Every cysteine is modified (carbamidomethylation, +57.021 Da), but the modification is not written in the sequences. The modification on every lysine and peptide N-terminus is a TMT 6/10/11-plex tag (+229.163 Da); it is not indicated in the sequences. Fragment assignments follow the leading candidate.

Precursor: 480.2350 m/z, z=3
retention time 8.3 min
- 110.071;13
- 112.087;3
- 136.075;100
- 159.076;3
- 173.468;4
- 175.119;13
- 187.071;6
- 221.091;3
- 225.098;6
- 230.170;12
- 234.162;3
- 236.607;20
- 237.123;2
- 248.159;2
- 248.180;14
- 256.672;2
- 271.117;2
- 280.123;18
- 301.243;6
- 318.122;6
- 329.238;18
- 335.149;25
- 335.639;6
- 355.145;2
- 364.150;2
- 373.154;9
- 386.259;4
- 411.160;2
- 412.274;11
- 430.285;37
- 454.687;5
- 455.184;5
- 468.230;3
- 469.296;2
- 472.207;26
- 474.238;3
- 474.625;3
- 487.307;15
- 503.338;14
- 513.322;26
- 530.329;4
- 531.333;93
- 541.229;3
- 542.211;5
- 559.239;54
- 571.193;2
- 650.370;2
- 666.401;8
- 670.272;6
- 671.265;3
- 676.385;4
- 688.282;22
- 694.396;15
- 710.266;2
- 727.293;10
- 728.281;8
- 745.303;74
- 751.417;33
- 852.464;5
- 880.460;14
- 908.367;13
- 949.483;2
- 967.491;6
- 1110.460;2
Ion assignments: 110.071 = imm. H | 112.087 = imm. R-NH3 | 136.075 = imm. Y | 159.076 = int GE-CO | 175.119 = y1 | 187.071 = int GE | 221.091 = int YG | 225.098 = int SH | 230.170 = cleaved tag | 236.607 = y3++ | 271.117 = y4-H2O++ | 280.123 = y4++ | 301.243 = a1 | 318.122 = y2-NH3 | 329.238 = b1 | 335.149 = y2 | 335.639 = y5-H2O++ | 364.150 = y6-H2O++ | 373.154 = y6++ | 411.160 = int GESH | 412.274 = b2-H2O | 430.285 = b2 | 454.687 = y7++ | 455.184 = y3-NH3 | 472.207 = y3 | 503.338 = a3 | 513.322 = b3-H2O | 531.333 = b3 | 541.229 = y4-H2O | 542.211 = y4-NH3 | 559.239 = y4 | 666.401 = a4 | 670.272 = y5-H2O | 676.385 = b4-H2O | 688.282 = y5 | 694.396 = b4 | 727.293 = y6-H2O | 728.281 = y6-NH3 | 745.303 = y6 | 751.417 = b5 | 852.464 = a6 | 880.460 = b6 | 908.367 = y7 | 949.483 = b7-H2O | 967.491 = b7 | 1110.460 = y9
ID: VTTYGESHCR
Posterior probability: 0.99
Mods: only the fixed ones
Monoisotopic mass: 1437.6874 Da
Precursor error: -2.9 ppm
Intensity explained: 91%
Backbone bonds with an ion: 9 of 9
Organism: Chaetomium thermophilum
Precursor neutral mass: 1437.683 Da

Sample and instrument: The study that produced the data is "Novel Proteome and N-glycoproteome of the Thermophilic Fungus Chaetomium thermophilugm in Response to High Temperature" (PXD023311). Species: Thermochaetoides thermophila. Conditions of this sample: strain: CGMCC 3.17990; material: mycelium; medium: CCM medium; time: 3 days growth; temperature: 30, 50 and 55 °C mixed in one TMT set; fraction: 17. The proteins had been digested by trypsin. The instrument in this experiment was Q Exactive Plus; ions were fragmented by HCD.